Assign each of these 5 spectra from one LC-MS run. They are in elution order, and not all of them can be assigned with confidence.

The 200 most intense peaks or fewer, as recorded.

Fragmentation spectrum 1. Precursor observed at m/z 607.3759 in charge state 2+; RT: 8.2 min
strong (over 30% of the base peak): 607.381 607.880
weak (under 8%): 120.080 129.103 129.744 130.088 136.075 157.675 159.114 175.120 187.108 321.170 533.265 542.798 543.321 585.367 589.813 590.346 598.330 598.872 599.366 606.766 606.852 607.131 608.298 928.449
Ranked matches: no confident match

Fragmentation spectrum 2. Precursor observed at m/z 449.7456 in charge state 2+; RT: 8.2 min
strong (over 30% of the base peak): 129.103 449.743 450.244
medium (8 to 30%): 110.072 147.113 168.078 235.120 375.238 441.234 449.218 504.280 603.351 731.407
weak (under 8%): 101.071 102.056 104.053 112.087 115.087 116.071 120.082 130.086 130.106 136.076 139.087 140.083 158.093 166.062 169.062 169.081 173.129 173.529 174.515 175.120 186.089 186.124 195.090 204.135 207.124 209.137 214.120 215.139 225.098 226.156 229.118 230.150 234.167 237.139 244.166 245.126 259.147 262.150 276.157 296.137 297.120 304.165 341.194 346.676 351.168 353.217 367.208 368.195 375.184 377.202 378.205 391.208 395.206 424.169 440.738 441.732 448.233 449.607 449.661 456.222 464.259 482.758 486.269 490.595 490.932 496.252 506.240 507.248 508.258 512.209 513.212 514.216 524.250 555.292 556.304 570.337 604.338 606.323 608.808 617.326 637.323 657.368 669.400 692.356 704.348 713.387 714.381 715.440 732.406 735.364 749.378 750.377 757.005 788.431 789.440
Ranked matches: no peptide assigned

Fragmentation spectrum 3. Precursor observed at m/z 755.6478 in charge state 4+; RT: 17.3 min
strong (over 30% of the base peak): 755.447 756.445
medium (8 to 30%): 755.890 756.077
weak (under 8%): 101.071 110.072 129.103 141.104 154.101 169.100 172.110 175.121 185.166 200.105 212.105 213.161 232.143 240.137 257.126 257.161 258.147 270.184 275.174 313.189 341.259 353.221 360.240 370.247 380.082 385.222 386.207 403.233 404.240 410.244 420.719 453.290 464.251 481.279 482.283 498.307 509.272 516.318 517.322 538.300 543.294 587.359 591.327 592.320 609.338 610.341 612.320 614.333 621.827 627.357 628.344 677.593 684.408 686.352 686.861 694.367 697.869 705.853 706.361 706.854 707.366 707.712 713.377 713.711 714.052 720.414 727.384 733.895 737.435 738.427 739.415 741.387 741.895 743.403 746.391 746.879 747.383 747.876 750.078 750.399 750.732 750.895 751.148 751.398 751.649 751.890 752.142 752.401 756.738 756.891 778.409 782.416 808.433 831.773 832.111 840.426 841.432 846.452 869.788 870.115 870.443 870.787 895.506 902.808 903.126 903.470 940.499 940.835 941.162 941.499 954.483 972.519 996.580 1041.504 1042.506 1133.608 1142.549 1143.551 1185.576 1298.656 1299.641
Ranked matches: none found

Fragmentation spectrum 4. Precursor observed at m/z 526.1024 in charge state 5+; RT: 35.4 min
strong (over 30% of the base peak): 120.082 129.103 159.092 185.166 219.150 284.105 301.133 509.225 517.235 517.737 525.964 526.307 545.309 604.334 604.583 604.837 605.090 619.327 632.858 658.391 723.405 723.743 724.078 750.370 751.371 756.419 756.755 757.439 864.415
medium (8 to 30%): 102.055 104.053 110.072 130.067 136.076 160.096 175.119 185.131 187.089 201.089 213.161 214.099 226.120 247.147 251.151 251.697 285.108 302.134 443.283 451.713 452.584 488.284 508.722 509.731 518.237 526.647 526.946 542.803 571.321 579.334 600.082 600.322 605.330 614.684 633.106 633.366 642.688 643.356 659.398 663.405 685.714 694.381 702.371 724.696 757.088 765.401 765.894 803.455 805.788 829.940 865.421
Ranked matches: not identified

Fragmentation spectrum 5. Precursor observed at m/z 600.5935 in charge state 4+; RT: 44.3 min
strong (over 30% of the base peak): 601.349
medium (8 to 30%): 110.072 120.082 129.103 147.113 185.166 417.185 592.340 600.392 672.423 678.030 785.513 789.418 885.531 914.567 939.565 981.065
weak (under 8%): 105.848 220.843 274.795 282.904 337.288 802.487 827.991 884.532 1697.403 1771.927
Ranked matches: none found

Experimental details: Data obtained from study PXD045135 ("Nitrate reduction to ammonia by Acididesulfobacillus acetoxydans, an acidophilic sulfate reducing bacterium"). The sample was obtained from Acididesulfobacillus acetoxydans. The peptides result from digestion with trypsin. The spectra come from Orbitrap Exploris 480, and fragmentation was by HCD.